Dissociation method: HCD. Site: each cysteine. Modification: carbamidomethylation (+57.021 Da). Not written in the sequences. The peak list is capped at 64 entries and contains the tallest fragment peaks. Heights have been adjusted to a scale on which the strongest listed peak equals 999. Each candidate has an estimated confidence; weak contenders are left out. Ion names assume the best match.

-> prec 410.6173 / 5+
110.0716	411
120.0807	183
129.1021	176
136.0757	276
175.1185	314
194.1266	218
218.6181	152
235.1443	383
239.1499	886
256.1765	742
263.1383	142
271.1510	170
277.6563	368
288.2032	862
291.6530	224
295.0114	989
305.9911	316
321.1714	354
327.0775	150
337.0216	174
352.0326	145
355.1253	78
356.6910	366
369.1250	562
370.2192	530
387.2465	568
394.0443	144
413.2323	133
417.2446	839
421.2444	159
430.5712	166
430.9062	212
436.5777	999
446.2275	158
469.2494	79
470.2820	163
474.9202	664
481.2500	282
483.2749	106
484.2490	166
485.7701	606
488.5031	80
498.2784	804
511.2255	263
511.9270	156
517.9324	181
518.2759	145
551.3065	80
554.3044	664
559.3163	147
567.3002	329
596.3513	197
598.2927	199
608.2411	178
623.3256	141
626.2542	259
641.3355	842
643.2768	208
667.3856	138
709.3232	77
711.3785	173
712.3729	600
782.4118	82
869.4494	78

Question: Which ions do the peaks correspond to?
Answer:
436.5777  y11 3+
239.1499  b2-NH3
288.2032  y2
641.3355  y5
417.2446  y3
498.2784  b4
256.1765  b2
474.9202  y12 3+
554.3044  y4
712.3729  y6
370.2192  b3
110.0716  immonium H
277.6563  y4 2+
356.6910  y6 2+
321.1714  y5 2+
175.1185  y1
481.2500  b4-NH3
120.0807  b2-NH3 2+
517.9324  y13 3+
271.1510  internal-RN
470.2820  a4
623.3256  y5-H2O
413.2323  y7 2+

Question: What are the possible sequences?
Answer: VRNQEDQRPTIASHELR, 99%